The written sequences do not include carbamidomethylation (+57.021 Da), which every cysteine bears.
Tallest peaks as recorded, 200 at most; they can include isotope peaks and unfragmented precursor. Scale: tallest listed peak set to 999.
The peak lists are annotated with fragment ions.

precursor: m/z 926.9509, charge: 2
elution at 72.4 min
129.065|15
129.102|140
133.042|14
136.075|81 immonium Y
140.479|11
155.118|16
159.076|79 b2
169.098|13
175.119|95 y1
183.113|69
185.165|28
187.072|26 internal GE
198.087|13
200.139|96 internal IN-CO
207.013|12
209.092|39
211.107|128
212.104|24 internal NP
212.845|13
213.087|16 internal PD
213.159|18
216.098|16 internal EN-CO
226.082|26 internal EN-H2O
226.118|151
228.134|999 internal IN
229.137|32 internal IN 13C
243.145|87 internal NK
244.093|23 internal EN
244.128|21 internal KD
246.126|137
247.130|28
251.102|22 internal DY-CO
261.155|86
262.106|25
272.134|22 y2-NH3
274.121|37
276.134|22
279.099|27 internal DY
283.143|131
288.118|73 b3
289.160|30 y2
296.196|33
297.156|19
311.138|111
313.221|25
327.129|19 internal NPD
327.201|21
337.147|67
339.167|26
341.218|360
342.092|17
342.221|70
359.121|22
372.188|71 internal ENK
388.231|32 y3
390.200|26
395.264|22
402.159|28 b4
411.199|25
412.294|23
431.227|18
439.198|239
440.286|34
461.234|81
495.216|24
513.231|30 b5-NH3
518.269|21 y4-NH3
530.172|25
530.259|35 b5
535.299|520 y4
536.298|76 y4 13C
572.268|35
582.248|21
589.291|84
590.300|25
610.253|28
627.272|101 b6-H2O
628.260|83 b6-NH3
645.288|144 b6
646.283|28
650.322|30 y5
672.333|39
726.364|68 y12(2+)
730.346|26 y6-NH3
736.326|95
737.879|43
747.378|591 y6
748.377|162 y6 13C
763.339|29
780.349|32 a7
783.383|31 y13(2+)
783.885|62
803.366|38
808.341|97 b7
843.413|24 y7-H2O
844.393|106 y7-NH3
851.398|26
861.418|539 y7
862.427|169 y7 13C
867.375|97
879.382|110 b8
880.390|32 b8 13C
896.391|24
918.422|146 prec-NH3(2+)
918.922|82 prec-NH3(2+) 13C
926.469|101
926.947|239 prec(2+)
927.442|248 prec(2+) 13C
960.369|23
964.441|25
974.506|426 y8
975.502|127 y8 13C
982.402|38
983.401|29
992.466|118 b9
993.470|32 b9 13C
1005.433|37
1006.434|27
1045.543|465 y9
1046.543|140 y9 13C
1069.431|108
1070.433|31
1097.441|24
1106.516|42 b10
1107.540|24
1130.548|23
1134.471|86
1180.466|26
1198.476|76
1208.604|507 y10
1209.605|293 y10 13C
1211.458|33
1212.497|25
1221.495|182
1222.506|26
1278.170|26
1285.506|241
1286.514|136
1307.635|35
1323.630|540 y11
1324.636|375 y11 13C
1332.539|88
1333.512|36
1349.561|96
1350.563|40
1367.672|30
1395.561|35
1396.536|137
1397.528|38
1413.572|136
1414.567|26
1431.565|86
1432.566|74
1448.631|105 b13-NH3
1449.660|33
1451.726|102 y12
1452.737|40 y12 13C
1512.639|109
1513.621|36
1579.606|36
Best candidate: TGENKDYAINPDFVNR, almost certain, 99%
PTMs: none
Elemental formula: C80H121N23O28
Calculated mass: 1851.8751 Da
Error: +6.5 ppm
Intensity explained: 62%
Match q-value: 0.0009
Precursor neutral mass: 1851.887 Da
Peptide ends: one end was not made by the enzyme
Stretches of unproven order: T1-G2

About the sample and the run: Source species: Mytilus edulis. Conditions of this sample: material: digestive gland mitochondria; extract: phosphoprotein enrichment; treatment: hypoxia-reoxygenation (10 min anoxia, 15 min reoxygenation). Proteolysis: trypsin. What were the spectra measured on? Q Exactive.